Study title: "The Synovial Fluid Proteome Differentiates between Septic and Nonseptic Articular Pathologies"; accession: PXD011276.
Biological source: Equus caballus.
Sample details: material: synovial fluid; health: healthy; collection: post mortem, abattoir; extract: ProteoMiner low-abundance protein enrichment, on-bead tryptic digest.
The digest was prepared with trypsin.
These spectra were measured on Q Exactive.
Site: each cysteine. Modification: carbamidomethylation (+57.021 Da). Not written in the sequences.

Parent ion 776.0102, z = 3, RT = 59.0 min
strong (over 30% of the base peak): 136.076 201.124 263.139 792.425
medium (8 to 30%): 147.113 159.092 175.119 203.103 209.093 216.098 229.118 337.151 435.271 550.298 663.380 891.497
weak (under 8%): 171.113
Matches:
1) EVVNSEDGSDCGDAVELDLFR | 0.90
Mods: only the fixed ones | Precursor error: +0.9 ppm | Bond coverage: 7 of 20 | Observed mass: 2325.009 Da | Order not fixed by the main ion series: E1-V2, V3-A14, L19-F20
Labelled peaks: 792.425 y6, 201.124 a2, 229.118 b2, 550.298 y4, 435.271 y3, 663.380 y5, 175.119 y1, 891.497 y7, 171.113 int AV